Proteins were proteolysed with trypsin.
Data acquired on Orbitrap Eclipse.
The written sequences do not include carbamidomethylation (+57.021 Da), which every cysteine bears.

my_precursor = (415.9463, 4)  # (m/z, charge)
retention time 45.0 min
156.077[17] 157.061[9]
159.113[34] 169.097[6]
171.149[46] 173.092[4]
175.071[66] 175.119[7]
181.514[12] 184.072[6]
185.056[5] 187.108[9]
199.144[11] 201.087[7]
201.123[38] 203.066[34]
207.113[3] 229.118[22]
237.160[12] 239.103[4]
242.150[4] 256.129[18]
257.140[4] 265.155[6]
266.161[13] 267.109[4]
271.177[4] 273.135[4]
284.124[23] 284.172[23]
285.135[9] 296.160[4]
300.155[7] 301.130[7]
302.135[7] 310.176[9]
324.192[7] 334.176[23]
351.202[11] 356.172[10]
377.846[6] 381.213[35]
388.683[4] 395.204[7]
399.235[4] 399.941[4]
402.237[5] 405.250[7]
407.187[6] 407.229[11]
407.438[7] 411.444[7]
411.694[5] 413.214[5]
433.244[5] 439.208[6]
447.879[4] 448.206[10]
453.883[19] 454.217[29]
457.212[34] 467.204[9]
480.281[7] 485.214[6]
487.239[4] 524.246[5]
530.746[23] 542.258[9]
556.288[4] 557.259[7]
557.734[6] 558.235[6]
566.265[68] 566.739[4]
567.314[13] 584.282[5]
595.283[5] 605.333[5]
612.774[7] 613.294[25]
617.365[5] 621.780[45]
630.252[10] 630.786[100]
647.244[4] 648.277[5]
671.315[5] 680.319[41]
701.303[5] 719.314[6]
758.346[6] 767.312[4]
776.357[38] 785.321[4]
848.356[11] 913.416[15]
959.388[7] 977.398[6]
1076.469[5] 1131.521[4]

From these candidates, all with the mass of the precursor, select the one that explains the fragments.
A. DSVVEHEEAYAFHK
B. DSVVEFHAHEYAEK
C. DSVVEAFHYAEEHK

It's C: DSVVEAFHYAEEHK.

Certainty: near certain, 99%
Interpreted peaks: 159.113: internal SV-CO, 169.097: internal SV-H2O, 171.149: internal VV-CO, 173.092: internal EA-CO, 175.071: a2, 185.056: b2-H2O, 187.108: internal SV, 199.144: internal VV, 201.087: internal EA, 201.123: internal VE-CO, 203.066: b2, 207.113: y3^2+, 229.118: internal VE, 257.140: internal FH-CO, 266.161: y2-H2O, 267.109: internal EH, 273.135: internal HY-CO, 284.124: b3-H2O, 284.172: y2, 285.135: internal FH, 300.155: internal VEA, 301.130: internal HY, 302.135: b3, 356.172: internal AFH, 377.846: y9^3+, 388.683: y6^2+, 395.204: y3-H2O, 411.444: parent-H2O^4+, 411.694: parent-H2O^4+ M+1, 413.214: y3, 448.206: y7-H2O^2+, 453.883: y11^3+, 454.217: y11^3+ M+1, 457.212: y7^2+, 485.214: internal EAFH, 524.246: y4-H2O, 530.746: y8^2+, 542.258: y4, 557.259: y9-H2O^2+, 566.265: y9^2+, 595.283: y5-H2O, 613.294: y5, 621.780: y10-H2O^2+, 630.786: y10^2+, 671.315: y11-H2O^2+, 680.319: y11^2+, 758.346: y6-H2O, 776.357: y6, 913.416: y7, 1131.521: y9